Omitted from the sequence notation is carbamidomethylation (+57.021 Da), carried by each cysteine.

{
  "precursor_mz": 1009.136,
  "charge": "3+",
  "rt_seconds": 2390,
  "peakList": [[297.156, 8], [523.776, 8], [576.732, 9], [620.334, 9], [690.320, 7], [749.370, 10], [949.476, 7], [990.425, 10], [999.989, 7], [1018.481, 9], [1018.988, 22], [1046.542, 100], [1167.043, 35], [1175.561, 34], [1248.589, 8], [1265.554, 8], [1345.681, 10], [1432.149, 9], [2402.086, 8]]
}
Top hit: TTNHHVAEM[Oxidation]DIAQTDGNQPSIESASSLR (0.90)
Elemental formula: C122H197N39O49S; Matched intensity: 56%; Cleavages seen: 8 of 27; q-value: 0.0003; Observed mass: 3024.386 Da; Order not fixed by the main ion series: T1-V6, A7-D10, A12-D15, G16-Q18, S20-I21, S23-R28
Matched peaks:
523.776: y10++
576.732: b10++
620.334: y6
690.320: b6
749.370: y7
949.476: y9
990.425: b18++
1046.542: y10
1265.554: b11
1345.681: y13

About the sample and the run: Taxon: Nasonia vitripennis. Digestion protease: trypsin. Measurements were performed with Q Exactive HF as the instrument.